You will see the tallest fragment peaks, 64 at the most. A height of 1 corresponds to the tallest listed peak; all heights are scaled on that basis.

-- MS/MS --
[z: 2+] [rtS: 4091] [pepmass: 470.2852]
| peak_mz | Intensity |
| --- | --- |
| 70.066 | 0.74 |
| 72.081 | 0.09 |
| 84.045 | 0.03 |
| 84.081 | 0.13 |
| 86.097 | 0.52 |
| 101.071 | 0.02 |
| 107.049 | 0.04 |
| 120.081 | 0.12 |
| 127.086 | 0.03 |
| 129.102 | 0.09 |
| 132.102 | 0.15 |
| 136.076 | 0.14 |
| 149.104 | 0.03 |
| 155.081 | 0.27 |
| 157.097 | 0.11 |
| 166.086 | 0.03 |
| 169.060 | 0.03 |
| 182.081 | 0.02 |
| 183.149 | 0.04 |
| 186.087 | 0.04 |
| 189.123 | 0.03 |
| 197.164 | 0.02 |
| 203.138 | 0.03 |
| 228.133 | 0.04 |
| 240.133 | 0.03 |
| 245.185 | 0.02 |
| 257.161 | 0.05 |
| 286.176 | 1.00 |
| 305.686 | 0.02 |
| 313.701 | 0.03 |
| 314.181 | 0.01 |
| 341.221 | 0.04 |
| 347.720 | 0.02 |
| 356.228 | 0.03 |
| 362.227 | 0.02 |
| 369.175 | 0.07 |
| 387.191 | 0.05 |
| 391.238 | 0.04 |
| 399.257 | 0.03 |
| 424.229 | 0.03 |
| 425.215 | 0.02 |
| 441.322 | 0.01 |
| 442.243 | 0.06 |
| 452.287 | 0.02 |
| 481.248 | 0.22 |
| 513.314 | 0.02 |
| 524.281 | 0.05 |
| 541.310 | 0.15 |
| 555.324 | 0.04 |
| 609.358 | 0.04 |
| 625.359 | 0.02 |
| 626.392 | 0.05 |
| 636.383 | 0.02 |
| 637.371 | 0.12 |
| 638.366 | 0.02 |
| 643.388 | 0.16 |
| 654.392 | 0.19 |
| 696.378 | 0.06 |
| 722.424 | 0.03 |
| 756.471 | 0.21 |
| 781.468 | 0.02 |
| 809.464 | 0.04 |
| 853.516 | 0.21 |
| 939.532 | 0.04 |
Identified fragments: 132.10 (y1), 189.12 (y2), 286.18 (y3), 399.26 (y4), 626.39 (y6), 186.09 (b2), 314.18 (b3), 442.24 (b4), 541.31 (b5), 654.39 (b6), 609.36 (y6-NH3), 169.06 (b2-NH3), 424.23 (b4-H2O), 425.22 (b4-NH3), 524.28 (b5-NH3), 636.38 (b6-H2O), 637.37 (b6-NH3), 513.31 (a5), 127.09 (int PG-CO), 155.08 (int PG), 228.13 (int QV), 257.16 (int QK), 341.22 (int QVI), 356.23 (int KQV), 70.07 (immonium P), 72.08 (immonium V), 84.05 (immonium Q-NH3), 84.08 (immonium K-NH3), 86.10 (immonium L/I), 101.07 (immonium Q)
Possible peptides: {"GQKQVIPGL": 0.99}
Elemental formula: C42H74N12O12 | Calculated monoisotopic mass: 938.5549 Da | Error: +1.0 ppm | Explained intensity: 66% | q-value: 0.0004 | Species: Homo sapiens | Measured neutral mass: 938.556 Da

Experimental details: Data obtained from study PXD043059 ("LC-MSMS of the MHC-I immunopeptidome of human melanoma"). The sample analysed here came from Homo sapiens. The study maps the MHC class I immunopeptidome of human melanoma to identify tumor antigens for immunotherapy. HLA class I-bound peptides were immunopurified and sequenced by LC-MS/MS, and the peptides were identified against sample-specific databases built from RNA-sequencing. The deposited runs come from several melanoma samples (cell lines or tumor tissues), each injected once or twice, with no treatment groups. Sample details: extract: MHC class I immunoprecipitated peptides. The experiment did not involve protease digestion of the sample. For these measurements the instrument was orbitrap.